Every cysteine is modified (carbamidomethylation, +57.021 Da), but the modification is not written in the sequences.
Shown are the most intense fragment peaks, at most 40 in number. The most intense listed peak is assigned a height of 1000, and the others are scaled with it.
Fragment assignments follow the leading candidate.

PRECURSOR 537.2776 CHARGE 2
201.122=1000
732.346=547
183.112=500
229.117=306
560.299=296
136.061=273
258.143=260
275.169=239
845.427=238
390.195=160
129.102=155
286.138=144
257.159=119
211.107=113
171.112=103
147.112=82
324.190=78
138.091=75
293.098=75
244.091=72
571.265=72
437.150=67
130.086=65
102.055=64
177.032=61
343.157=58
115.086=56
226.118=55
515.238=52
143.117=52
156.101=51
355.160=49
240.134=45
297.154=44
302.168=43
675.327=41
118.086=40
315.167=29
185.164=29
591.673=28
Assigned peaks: 147.112 y1; 275.169 y2; 390.195 y3; 560.299 y5; 675.327 y6; 732.346 y7; 845.427 y8; 229.117 b2; 571.265 b6; 129.102 y1-H2O; 130.086 y1-NH3; 257.159 y2-H2O; 258.143 y2-NH3; 211.107 b2-H2O; 324.190 b3-H2O; 102.055 a1; 201.122 a2; 143.117 int(LG-CO); 171.112 int(LG); 244.091 int(DQ); 286.138 int(LGD); 343.157 int(LGDG)
Rank 1: EVLGDGIDQK
Posterior probability: 99%
Calculated mass: 1072.5401 Da
Cleavages seen: 8 of 9
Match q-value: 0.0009
Protein match: Alanine--tRNA ligase (ALA1, A0AAV5QUI2)
Location: 676-685

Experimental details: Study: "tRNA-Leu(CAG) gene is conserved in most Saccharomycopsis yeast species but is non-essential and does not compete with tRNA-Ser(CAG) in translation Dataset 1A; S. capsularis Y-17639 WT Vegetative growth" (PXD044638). Species: Saccharomycopsis capsularis. Sample details: strain: NRRL Y-17639; genotype: wild type; material: cells; medium: YPD agar; time: vegetative growth, 3 days. The protein sample was treated with trypsin for digestion. Spectra from Q Exactive. These are deconvoluted peaks, so an ion of higher charge, the precursor included, can appear at its 1+ m/z.